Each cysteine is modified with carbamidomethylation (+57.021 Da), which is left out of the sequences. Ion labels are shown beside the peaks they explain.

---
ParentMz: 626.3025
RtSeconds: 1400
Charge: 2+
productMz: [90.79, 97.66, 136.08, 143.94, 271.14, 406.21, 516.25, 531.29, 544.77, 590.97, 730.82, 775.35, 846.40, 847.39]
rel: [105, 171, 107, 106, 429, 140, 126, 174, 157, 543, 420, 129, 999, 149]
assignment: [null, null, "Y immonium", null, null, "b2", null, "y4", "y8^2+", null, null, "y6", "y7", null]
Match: YK[GG]AEDEVQR
Confidence: high, 99%
Mods: a diglycine remnant of ubiquitin on K2 | Molecular formula: C52H82N16O20 | Matched intensity: 45% | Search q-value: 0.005 | Measured neutral mass: 1250.590 Da

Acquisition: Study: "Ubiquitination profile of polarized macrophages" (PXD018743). Sample from Mus musculus. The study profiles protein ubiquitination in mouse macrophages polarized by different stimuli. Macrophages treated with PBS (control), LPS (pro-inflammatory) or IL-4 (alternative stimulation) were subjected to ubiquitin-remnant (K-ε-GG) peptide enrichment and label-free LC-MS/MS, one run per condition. Experimental condition: material: macrophages; treatment: lipopolysaccharide; extract: K-ε-GG ubiquitin remnant peptide enrichment. Proteins were proteolysed with trypsin. The peptide ions were fragmented by HCD; the mass spectrometer was Q Exactive.